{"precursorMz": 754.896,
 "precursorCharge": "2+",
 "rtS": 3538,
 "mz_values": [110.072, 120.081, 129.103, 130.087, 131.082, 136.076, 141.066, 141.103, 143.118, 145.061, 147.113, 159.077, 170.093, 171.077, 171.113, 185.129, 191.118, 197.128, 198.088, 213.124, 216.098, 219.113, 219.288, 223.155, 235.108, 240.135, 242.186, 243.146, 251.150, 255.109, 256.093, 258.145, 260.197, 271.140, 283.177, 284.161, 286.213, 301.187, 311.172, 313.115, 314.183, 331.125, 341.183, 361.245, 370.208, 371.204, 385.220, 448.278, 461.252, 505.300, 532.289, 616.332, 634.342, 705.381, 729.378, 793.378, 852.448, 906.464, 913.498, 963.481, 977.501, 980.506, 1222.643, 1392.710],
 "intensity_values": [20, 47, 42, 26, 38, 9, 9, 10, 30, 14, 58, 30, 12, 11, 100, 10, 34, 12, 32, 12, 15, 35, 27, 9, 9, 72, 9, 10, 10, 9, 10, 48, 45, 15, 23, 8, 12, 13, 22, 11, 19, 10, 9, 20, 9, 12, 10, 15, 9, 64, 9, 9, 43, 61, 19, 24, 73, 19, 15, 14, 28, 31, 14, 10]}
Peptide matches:
1. AFAK[GG]ALGVM[Oxidation]DDLK	0.99
Formula: C66H109N17O21S
Calculated monoisotopic mass: 1507.7705 Da
Share of listed intensity explained: 28%
From protein: Alpha-1,3-mannosyl-glycoprotein 2-beta-N-acetylglucosaminyltransferase (MGAT1, P26572)
Location: 396-408
Taxon: Homo sapiens
Precursor neutral mass: 1507.777 Da
Order taken from the database: A1-F2, A3-K4, G7-D11
Peak annotations: imm. F 120.081; y1-H2O 129.103; y1-NH3 130.087; y1 147.113; a2 191.118; b2 219.113; y2-H2O 242.186; y2 260.197; internal AK[GG]A 385.220; internal FAK[GG] 461.252; b4 532.289; y7-CH4SO 729.378; y7 793.378; y8 906.464; y9-CH4SO 913.498; y9 977.501

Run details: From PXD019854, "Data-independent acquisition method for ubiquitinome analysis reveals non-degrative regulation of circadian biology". organism=Homo sapiens. Sample conditions: strain: U2OS; material: cells; treatment: MG132 (proteasome inhibitor); dose: 10 µM; time: 4 h; medium: DMEM with 10% fetal bovine serum; extract: diGly (K-ε-GG) antibody enrichment; fraction: pool P1. Proteolytic enzyme: trypsin. Fragmentation by HCD; spectra measured on Q Exactive.